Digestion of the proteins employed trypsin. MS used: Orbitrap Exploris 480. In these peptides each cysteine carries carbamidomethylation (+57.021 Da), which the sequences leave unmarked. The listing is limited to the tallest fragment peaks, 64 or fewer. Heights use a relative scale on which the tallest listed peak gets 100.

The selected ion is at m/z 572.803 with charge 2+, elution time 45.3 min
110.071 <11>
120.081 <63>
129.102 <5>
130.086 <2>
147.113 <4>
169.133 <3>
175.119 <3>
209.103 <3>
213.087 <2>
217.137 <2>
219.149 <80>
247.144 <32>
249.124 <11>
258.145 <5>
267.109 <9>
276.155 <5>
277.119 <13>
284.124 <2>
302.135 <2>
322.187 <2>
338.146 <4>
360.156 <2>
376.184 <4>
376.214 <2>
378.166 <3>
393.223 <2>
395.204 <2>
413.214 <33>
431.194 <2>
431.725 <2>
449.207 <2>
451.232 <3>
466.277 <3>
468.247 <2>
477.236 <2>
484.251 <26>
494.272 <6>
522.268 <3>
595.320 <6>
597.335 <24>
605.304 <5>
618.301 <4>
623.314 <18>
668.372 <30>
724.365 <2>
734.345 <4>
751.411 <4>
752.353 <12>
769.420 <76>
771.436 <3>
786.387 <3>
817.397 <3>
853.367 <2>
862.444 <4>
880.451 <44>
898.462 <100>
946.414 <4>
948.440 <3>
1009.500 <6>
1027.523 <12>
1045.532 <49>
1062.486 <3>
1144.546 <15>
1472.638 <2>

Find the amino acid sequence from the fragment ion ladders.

Precursor m/z 572.803 at 2+ works out to 1143.591 Da neutral mass.

Stepping through the y ions from the C-terminus, beginning from water plus a proton (19.018):
y1 147.113: +128.095 = K
y2 276.155: +129.042 = E
y3 413.214: +137.059 = H
y4 484.251: +71.037 = A
y5 597.335: +113.084 = L/I
y6 668.372: +71.037 = A
y7 769.420: +101.048 = T
y8 898.462: +129.042 = E
y9 1045.532: +147.070 = F
The whole peptide (MH+) lies 99.07 above the last y ion, matching V

b ladder as read from the N-terminus, with a proton (1.007) as the base:
b2 247.144: +246.137 = a mass that would fit F + V
b3 376.184: +129.040 = E
b4 477.236: +101.052 = T

Record: peptide VFETALAHEK, matched; mass 1143.592 Da, calculated. The steps do not tell L from I, so the letters chosen there are not shown by the ladders.

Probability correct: 99%
Peak identities: 147.113 is y1, 276.155 is y2, 413.214 is y3, 484.251 is y4, 597.335 is y5, 668.372 is y6, 769.420 is y7, 898.462 is y8, 1045.532 is y9, 247.144 is b2, 376.184 is b3, 477.236 is b4, 129.102 is y1-H2O, 130.086 is y1-NH3, 258.145 is y2-H2O, 395.204 is y3-H2O, 751.411 is y7-H2O, 880.451 is y8-H2O, 1027.523 is y9-H2O, 219.149 is a2, 209.103 is int(AH), 249.124 is int(FE-CO), 267.109 is int(HE), 277.119 is int(FE), 284.124 is int(ETA-H2O), 302.135 is int(ETA), 322.187 is int(LAH), 338.146 is int(AHE), 360.156 is int(FET-H2O), 378.166 is int(FET), 393.223 is int(ALAH), 451.232 is int(LAHE), 110.071 is imm. H, 120.081 is imm. F